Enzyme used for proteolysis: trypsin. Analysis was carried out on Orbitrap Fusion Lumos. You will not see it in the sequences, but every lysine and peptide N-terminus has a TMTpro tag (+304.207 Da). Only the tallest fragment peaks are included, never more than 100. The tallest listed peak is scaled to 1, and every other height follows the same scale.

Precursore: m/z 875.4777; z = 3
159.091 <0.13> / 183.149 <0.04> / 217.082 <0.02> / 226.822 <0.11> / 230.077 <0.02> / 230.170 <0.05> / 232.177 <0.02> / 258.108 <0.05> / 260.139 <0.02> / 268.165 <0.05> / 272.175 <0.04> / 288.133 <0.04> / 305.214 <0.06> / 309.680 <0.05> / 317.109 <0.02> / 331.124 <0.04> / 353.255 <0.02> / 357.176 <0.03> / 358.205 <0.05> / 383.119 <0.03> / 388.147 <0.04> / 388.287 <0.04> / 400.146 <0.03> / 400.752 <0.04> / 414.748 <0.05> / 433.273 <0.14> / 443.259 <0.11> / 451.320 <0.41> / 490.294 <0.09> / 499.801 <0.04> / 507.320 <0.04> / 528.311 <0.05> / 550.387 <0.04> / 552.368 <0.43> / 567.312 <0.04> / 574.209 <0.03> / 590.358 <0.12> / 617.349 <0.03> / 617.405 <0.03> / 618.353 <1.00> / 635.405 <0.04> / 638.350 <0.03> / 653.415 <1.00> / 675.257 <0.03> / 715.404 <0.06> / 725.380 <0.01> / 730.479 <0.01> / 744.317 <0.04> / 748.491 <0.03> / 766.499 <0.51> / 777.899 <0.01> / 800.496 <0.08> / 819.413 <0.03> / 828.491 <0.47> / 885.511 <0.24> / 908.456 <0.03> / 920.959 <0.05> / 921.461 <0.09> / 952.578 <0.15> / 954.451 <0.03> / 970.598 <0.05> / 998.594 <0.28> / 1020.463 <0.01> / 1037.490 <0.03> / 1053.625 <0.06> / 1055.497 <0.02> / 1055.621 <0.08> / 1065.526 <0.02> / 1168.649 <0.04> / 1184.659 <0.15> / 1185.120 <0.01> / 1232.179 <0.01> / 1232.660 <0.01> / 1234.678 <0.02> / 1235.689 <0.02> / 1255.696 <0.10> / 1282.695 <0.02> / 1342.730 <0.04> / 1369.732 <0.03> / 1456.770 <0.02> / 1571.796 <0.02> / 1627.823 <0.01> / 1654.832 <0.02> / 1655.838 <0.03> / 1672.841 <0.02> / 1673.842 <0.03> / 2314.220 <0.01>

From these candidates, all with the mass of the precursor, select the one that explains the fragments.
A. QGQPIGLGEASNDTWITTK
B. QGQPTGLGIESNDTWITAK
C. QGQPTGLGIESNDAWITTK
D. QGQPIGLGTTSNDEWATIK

A = QGQPIGLGEASNDTWITTK.

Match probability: 99%
Annotation:
451.320  y1
552.368  y2
653.415  y3
766.499  y4
952.578  y5
1053.625  y6
1168.649  y7
1282.695  y8
1369.732  y9
433.273  b1
490.294  b2
618.353  b3
715.404  b4
828.491  b5
885.511  b6
998.594  b7
1055.621  b8
1184.659  b9
1255.696  b10
1342.730  b11
1456.770  b12
1571.796  b13
1672.841  b14
635.405  y3-H2O
748.491  y4-H2O
1654.832  b14-H2O
590.358  a3
800.496  a5
970.598  a7
217.082  internal DT
230.077  internal ND
258.108  internal GEA
260.139  internal TW-CO
268.165  internal PIG
288.133  internal TW
317.109  internal SND
331.124  internal NDT
357.176  internal GLGE
388.147  internal ASND
567.312  internal PIGLGE
159.091  imm(W)
305.214  whole tag
1655.838  b14-H2O M+1
1673.842  b14 M+1